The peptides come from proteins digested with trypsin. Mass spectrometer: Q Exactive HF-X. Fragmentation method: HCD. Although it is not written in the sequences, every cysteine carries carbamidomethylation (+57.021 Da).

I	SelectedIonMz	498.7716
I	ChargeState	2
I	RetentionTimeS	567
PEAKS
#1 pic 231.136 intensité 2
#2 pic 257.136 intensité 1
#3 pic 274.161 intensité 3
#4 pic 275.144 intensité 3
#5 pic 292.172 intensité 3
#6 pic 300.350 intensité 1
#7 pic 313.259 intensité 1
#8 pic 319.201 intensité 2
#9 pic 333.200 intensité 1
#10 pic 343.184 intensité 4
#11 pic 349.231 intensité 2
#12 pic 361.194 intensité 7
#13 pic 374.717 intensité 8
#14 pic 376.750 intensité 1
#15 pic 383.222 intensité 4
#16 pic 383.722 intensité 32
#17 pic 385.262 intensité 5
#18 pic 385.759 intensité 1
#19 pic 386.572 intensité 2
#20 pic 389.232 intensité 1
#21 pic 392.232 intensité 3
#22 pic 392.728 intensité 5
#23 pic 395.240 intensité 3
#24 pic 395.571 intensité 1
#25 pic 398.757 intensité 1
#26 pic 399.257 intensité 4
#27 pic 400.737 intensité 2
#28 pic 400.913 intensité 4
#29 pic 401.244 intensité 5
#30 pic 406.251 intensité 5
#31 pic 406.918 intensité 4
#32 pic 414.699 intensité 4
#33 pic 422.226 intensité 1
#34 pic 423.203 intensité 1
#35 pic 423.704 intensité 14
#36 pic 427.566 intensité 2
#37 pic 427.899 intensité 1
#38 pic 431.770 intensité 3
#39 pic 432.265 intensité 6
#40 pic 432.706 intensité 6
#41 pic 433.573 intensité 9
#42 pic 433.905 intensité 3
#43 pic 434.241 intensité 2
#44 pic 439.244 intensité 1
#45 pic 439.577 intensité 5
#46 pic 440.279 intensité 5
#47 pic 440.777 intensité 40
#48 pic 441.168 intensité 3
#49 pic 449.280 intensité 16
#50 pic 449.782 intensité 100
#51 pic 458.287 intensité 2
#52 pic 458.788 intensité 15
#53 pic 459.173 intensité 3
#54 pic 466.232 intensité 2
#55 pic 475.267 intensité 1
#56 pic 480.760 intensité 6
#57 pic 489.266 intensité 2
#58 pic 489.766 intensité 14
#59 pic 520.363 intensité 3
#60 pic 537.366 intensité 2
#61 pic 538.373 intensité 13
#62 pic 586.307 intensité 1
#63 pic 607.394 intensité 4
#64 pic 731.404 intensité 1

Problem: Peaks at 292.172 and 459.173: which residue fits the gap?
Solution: gap=167.001; residue=serine (S) with phosphorylation; residue mass=166.998

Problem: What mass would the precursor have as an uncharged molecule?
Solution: From (m/z − 1.00728) × 2 we get 995.529 Da.

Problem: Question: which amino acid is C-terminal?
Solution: Lysine, K.

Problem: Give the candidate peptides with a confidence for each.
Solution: ER(+6.02)S(+79.97)PQR(+6.02)K(+4.03)
Confidence in the match: 99%
Close rivals: none found

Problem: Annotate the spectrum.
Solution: [(313.259, "y2"), (538.373, "y4"), (434.241, "y6(2+)"), (292.172, "b2"), (459.173, "b3"), (423.704, "b6(2+)"), (520.363, "y4-18"), (607.394, "y5-98"), (385.262, "y6-98(2+)"), (274.161, "b2-18"), (275.144, "b2-17"), (361.194, "b3-98"), (441.168, "b3-18"), (586.307, "b5-98"), (374.717, "b6-98(2+)"), (414.699, "b6-18(2+)"), (449.782, "parent-98(2+)"), (489.766, "parent-18(2+)")]

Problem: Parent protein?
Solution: Cell division cycle and apoptosis regulator protein 1 (CCAR1, Q8IX12), residues 331 to 337.

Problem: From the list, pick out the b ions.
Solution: b2, b3 and b6.

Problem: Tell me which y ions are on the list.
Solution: y2, y4 and y6.